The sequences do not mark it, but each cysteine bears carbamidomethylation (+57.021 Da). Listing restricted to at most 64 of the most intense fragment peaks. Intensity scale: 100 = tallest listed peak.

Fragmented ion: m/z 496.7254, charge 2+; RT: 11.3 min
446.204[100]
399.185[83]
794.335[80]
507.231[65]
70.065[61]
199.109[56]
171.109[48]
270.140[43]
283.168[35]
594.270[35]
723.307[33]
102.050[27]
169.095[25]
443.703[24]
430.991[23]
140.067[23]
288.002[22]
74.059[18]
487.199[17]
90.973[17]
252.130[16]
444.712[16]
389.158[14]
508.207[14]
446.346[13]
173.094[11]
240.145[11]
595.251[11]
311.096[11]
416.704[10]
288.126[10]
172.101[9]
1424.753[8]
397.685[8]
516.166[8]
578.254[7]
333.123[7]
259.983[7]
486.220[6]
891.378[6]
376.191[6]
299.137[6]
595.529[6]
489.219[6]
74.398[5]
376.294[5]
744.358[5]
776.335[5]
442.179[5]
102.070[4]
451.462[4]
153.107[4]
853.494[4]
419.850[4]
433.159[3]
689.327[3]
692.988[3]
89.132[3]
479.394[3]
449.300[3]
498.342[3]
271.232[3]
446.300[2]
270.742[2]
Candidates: {"TPAESMGSGR": 0.99}
PTMs: none | Calculated monoisotopic mass: 991.4393 Da | Intensity explained: 58% | Bonds covered: 6 of 9 | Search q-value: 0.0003 | Source protein: Large ribosomal subunit protein uL4 (rpl4LP, I3R7Q8) | Location: 56-65 | Taxon: Haloferax mediterranei | Neutral mass: 991.436 Da | Order not shown by the fragments: G7-R10
Ions assigned: 376.19 y4, 507.23 y5, 594.27 y6, 723.31 y7, 794.34 y8, 446.20 y9^2, 199.11 b2, 270.14 b3, 399.19 b4, 486.22 b5, 489.22 y5-H2O, 776.34 y8-H2O, 389.16 y8-NH3^2, 252.13 b3-H2O, 74.06 a1, 169.10 internal-PA, 333.12 internal-MGSG, 70.07 imm P

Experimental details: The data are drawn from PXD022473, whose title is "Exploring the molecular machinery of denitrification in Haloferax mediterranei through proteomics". Organism(s): Haloferax mediterranei ATCC 33500. Experimental condition: strain: R-4 (ATCC 33500); material: membrane fraction (detergent micelles); genotype: wild type; treatment: anaerobic with 50 mM nitrate (denitrifying); time: 6 days anaerobic incubation; medium: 20% salt water with 0.5% yeast extract; extract: Triton X-100 solubilised membrane proteins; method: reversed-phase peptide LC, positive ESI QTOF, Auto MS/MS. The digesting enzyme was trypsin. Method used for fragmentation: CID.